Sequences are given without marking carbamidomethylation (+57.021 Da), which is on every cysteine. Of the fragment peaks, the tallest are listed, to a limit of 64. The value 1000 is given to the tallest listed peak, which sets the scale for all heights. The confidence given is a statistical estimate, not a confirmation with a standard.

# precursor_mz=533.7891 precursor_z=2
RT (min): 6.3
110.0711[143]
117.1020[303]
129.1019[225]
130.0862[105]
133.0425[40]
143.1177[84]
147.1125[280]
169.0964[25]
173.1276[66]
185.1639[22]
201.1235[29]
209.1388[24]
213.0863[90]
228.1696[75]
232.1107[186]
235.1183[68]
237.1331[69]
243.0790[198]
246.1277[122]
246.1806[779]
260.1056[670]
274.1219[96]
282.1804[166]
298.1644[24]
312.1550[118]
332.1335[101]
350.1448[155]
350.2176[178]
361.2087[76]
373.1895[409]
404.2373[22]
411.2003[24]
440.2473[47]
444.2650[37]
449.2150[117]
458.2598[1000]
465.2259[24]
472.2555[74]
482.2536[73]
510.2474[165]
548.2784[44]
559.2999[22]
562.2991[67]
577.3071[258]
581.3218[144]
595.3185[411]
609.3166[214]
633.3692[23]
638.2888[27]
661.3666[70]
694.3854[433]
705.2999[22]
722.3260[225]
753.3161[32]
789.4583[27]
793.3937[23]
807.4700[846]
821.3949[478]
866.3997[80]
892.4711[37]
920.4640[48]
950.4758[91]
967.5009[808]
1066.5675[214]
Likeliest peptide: VCLVHPDVK
Confidence in the match: high
Other contenders: n/a
Modified residues: only the fixed ones; Cleavages seen: 8 of 8; Residues whose order the peaks leave open: none
Peak identities: 147.1125 = y1; 246.1806 = y2; 361.2087 = y3; 458.2598 = y4; 595.3185 = y5; 298.1644 = y5(2+); 694.3854 = y6; 807.4700 = y7; 404.2373 = y7(2+); 967.5009 = y8; 260.1056 = b2; 373.1895 = b3; 472.2555 = b4; 609.3166 = b5; 821.3949 = b7; 411.2003 = b7(2+); 920.4640 = b8; 129.1019 = y1-H2O; 130.0862 = y1-NH3; 228.1696 = y2-H2O; 440.2473 = y4-H2O; 577.3071 = y5-H2O; 789.4583 = y7-H2O; 950.4758 = y8-NH3; 232.1107 = a2; 444.2650 = a4; 581.3218 = a5; 892.4711 = a8; 1066.5675 = precursor; 209.1388 = int VH-CO; 213.0863 = int PD; 235.1183 = int HP; 237.1331 = int VH; 246.1277 = int CL-CO; 274.1219 = int CL; 312.1550 = int PDV; 350.1448 = int HPD; 350.2176 = int LVH; 449.2150 = int VHPD; 510.2474 = int CLVH; 110.0711 = imm. H; 133.0425 = imm. C(cam)

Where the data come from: Protein digestion was performed with trypsin. The spectra were recorded on Orbitrap Fusion Lumos.